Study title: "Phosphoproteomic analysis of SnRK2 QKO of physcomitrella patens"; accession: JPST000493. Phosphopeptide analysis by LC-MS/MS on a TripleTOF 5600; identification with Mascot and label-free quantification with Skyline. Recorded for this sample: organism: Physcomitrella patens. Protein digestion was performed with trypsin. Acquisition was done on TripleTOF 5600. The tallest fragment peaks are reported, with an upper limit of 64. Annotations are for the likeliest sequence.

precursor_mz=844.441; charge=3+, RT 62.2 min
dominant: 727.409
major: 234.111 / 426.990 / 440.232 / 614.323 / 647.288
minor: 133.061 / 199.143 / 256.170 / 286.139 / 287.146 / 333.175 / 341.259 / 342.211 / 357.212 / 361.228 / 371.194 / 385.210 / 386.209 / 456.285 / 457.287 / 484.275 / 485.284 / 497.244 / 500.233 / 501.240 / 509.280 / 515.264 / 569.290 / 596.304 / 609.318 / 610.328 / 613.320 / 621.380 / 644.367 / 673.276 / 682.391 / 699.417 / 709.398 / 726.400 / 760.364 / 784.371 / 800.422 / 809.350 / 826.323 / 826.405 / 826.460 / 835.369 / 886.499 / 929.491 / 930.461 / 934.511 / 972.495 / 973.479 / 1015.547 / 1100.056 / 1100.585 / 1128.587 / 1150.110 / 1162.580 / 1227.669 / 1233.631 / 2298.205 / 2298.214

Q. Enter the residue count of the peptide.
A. Peptide length = 26 residues.

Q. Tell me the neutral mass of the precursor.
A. The value is 2530.301 Da, the product of (m/z − 1.00728) and 3.

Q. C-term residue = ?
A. N (asparagine).

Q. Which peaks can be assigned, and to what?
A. 133.061 -> y1, 199.143 -> b2, 234.111 -> y2, 256.170 -> b3, 286.139 -> internal-GID, 333.175 -> y3, 385.210 -> internal-VGID, 456.285 -> a5, 484.275 -> b5, 644.367 -> y6, 886.499 -> y9, 930.461 -> y19-18^2+, 1015.547 -> y10, 1100.056 -> b23^2+, 1128.587 -> b12, 1162.580 -> y11, 1227.669 -> b13, 1233.631 -> y12, 2298.205 -> b24

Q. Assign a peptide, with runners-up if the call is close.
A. VVGIDLGTTNSAVAAM[Oxidation]EGGKPTIVTN (confidence 0.99)

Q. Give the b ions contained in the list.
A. b2, b3, b5, b12, b13, b23 and b24.

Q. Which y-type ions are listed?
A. y1, y2, y3, y6, y9, y10, y11 and y12.